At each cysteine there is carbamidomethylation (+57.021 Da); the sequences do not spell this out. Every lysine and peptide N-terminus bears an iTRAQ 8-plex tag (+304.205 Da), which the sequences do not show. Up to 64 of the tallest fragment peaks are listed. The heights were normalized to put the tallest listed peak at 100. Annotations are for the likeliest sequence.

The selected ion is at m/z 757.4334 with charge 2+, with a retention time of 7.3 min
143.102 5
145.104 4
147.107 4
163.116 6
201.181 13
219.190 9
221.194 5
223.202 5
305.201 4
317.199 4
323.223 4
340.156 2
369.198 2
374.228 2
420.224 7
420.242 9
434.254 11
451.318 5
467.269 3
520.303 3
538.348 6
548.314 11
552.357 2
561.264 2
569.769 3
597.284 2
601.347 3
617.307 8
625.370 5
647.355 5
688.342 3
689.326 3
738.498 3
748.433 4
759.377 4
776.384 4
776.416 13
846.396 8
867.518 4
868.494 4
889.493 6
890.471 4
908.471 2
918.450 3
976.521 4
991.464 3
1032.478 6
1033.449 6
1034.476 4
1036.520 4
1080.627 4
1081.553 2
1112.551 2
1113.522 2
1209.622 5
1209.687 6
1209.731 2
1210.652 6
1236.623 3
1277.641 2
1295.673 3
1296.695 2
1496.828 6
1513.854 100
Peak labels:
mz,ion
434.25,b(1)
451.32,y(1)
520.30,a(2)
538.35,y(2)
625.37,y(3)
647.36,b(3)
748.43,p-H2O^2+
759.38,b(4)-NH3
776.42,b(4)
867.52,y(5)
889.49,b(5)
976.52,b(6)
1080.63,y(7)
Possible peptides:
* ENVEISSK (95%)
Calculated monoisotopic mass: 1512.8609 Da
Precursor error: -5.7 ppm
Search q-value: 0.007
Source protein: Pectinesterase (Ahy_A05g025042, A0A445D7V0)
Residues: 280-287
Precursor neutral mass: 1512.852 Da
Residues the ladder does not order: N2-V3

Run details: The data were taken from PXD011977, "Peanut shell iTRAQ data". The sample comes from Arachis hypogaea. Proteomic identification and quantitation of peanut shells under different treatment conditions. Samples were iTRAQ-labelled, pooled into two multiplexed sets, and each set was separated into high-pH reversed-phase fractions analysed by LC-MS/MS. The sample: run type: fraction series; material: shell; extract: high-pH reversed-phase peptide fraction; itraq channels: mixed treatment conditions. Digestion of the proteins employed trypsin. The mass spectrometer was TripleTOF 5600.